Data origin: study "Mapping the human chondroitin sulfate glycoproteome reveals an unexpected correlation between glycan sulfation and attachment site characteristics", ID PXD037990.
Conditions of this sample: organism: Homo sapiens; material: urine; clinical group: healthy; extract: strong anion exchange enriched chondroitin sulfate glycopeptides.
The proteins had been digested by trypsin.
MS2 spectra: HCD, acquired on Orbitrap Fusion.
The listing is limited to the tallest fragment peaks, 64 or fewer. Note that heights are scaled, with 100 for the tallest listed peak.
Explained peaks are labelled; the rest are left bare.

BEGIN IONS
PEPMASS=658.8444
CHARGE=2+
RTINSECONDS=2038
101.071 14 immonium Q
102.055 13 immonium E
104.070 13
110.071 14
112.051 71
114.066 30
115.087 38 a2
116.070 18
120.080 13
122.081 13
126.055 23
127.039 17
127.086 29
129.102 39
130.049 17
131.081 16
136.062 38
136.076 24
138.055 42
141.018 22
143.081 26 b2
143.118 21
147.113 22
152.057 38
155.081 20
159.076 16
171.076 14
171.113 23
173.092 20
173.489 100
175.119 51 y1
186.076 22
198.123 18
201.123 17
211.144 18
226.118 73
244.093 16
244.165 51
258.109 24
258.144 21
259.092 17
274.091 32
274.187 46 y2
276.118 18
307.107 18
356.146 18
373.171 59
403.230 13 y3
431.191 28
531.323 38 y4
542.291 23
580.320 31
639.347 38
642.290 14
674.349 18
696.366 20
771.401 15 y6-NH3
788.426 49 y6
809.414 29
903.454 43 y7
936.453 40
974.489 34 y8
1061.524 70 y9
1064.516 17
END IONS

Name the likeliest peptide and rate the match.
AALSADQEKEVR
Probability: 0.99